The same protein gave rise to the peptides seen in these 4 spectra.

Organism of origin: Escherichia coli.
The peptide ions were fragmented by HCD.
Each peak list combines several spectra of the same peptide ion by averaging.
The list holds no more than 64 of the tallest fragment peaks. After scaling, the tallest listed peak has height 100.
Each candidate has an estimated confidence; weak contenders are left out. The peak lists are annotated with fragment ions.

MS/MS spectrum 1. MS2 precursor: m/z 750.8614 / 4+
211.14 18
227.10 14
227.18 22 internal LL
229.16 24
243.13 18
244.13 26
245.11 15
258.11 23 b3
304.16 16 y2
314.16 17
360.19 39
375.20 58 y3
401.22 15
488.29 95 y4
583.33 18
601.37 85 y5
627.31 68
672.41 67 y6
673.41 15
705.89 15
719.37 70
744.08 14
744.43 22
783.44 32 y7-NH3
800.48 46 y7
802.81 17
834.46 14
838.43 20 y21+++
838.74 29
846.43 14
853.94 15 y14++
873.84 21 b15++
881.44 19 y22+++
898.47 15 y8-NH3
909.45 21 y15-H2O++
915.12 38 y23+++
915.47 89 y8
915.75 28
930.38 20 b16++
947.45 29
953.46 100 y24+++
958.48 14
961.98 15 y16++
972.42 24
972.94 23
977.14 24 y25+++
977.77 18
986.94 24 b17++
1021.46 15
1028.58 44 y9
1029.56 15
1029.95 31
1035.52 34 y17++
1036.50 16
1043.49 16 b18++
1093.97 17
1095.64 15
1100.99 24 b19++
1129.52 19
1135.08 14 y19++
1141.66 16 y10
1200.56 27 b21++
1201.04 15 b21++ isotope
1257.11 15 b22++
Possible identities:
1. AADTEDEAKFSEWVELLLDQALLAER + a potassium ion in place of a proton (+37.956 Da) (site open) [99%]

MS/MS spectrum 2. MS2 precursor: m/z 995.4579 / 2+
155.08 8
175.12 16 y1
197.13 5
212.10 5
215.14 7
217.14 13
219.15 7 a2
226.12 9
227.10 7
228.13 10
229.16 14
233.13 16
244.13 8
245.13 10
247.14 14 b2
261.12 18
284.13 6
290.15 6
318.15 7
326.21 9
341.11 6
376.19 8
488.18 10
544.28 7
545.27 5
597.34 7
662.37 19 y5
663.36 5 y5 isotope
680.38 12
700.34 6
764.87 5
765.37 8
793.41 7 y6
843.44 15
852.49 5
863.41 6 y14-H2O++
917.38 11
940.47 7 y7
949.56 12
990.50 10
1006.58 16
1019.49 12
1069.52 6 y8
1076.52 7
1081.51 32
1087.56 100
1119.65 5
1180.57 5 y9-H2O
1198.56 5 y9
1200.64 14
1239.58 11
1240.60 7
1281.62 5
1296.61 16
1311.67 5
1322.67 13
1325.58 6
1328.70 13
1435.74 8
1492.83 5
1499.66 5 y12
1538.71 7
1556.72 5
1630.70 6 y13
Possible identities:
1. VFIMDDAEQ(+0.98)FMPNYLR [99%]

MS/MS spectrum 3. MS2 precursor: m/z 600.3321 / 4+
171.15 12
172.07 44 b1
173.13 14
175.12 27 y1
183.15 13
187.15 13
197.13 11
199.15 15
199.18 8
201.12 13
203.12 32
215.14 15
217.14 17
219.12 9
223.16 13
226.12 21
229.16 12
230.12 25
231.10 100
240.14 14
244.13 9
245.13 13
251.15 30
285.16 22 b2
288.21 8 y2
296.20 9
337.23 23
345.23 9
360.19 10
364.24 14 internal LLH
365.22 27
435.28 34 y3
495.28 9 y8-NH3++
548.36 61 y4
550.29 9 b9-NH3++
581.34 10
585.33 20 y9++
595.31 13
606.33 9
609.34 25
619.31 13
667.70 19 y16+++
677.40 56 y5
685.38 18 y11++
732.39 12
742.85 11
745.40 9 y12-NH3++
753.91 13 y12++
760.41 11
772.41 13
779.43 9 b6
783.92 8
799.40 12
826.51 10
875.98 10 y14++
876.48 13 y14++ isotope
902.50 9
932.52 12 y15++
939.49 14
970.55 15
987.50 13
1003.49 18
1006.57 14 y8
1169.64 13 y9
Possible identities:
1. (+43.01)-QLLHLMIHSLYSNKEIFLR [99%]

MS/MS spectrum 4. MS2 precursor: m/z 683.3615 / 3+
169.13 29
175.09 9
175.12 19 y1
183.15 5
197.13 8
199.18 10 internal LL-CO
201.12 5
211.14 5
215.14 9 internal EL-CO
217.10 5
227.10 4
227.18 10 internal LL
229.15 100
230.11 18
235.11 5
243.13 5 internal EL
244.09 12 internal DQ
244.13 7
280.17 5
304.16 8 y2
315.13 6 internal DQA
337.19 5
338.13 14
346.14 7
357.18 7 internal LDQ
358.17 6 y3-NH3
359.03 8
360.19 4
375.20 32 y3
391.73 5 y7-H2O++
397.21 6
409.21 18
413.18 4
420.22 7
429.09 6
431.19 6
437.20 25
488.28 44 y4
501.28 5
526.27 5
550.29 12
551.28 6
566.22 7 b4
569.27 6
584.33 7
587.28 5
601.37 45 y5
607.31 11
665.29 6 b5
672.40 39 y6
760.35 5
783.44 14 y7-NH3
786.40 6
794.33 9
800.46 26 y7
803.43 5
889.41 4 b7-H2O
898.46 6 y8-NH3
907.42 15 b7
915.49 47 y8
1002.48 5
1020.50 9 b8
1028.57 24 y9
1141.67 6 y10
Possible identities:
1. F(+15.99)SEWVELLLDQALLAER [99%]

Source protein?
Chaperone protein HtpG (htpG, P0A6Z3).

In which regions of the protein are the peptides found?
QLLHLMIHSLYSNKEIFLR (15-33), VFIMDDAEQFMPNYLR (304-319), AADTEDEAKFSEWVELLLDQALLAER (580-605), FSEWVELLLDQALLAER (589-605).

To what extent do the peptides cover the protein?
10% of the sequence (61 out of 624 residues).